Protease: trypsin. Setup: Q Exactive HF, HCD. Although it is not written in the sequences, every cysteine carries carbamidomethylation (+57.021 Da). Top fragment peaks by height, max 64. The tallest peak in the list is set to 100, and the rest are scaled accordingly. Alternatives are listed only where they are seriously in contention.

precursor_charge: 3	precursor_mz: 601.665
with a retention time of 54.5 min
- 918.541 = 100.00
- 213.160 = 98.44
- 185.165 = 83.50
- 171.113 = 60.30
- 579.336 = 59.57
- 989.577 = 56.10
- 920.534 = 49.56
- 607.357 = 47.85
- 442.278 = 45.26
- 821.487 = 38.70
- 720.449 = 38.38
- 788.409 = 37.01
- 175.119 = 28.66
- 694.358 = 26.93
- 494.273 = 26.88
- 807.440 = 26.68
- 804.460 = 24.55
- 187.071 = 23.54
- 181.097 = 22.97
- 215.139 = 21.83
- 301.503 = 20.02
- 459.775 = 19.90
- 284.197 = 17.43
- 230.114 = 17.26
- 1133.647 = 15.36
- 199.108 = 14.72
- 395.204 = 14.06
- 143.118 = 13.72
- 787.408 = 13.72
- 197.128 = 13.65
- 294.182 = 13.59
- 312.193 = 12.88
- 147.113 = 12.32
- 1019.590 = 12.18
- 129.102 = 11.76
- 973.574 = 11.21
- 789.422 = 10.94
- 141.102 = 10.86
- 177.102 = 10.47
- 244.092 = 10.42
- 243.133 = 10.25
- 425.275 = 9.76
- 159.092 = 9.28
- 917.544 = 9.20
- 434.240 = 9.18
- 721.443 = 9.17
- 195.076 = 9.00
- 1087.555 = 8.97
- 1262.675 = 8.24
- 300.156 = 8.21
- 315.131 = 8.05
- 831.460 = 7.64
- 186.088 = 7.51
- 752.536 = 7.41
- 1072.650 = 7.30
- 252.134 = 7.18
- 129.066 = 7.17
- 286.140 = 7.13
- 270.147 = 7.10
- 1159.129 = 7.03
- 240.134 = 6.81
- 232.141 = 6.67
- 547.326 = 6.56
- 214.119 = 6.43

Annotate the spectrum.
y1 +R 175.119
y4 +PAV 442.278
y5 +H 579.336
y6 +D 694.358
y7 +L 807.440
y8 +L 920.534
y9 +V 1019.590
y10 +N 1133.647
y11 +E 1262.675
b2 +IG 171.113
y7-18 789.422
a2 143.118
GAG internal 186.088
GEI internal 300.156
GAGE internal 315.131

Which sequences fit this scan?
IGAGEIENVLLDHPAVR
Probability: 0.99
Alternatives: none
Likely co-fragmented peptide: VLAPTLLVYGR (2+, m/z 601.37): b2 213.160, y2 232.141, b3 284.197, y3 395.204, y4 494.273, y5 607.357, y7 821.487, y8 918.541, y9 989.577